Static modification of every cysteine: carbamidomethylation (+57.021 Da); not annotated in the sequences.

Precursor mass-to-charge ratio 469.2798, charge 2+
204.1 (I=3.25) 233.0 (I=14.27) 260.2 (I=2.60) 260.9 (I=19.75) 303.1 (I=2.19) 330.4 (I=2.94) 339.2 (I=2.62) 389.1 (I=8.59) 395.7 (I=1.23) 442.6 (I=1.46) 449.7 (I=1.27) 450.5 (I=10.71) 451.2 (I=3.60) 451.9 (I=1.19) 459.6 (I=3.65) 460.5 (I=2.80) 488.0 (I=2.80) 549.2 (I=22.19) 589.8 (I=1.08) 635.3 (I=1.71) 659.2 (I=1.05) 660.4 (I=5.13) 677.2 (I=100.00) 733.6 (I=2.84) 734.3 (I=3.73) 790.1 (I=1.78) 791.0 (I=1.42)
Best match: FIQVFVGK
Reliability: confident
PTMs: none
Intensity explained: 82%
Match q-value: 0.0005
Source protein: Glutamate synthase (NADH) large subunit (C8U37_10539, A0A2T5IMV9)
Protein's organism: Trichococcus patagoniensis
Peak assignments:
204.1 (I=3.25)(y2) 233.0 (I=14.27)(a2) 260.2 (I=2.60)(unknown) 260.9 (I=19.75)(b2) 303.1 (I=2.19)(y3) 330.4 (I=2.94)(unknown) 339.2 (I=2.62)(y6 2+) 389.1 (I=8.59)(b3) 395.7 (I=1.23)(unknown) 442.6 (I=1.46)(unknown) 449.7 (I=1.27)(unknown) 450.5 (I=10.71)(unknown) 451.2 (I=3.60)(unknown) 451.9 (I=1.19)(unknown) 459.6 (I=3.65)(unknown) 460.5 (I=2.80)(unknown) 488.0 (I=2.80)(b4) 549.2 (I=22.19)(y5) 589.8 (I=1.08)(unknown) 635.3 (I=1.71)(unknown) 659.2 (I=1.05)(unknown) 660.4 (I=5.13)(y6-NH3) 677.2 (I=100.00)(y6) 733.6 (I=2.84)(unknown) 734.3 (I=3.73)(b6) 790.1 (I=1.78)(unknown) 791.0 (I=1.42)(unknown)

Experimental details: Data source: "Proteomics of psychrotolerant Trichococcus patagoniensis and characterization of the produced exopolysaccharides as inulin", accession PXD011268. The sample was prepared from Trichococcus patagoniensis. Conditions of this sample: strain: DSM 18806T; material: cells; treatment: growth at 30 °C; extract: French press lysate, in-gel tryptic digest; fraction: gel slice d. Cleaved with trypsin. The spectra come from LTQ Orbitrap, and fragmentation was by CID. Expect fragment mass errors of up to 0.5 m/z.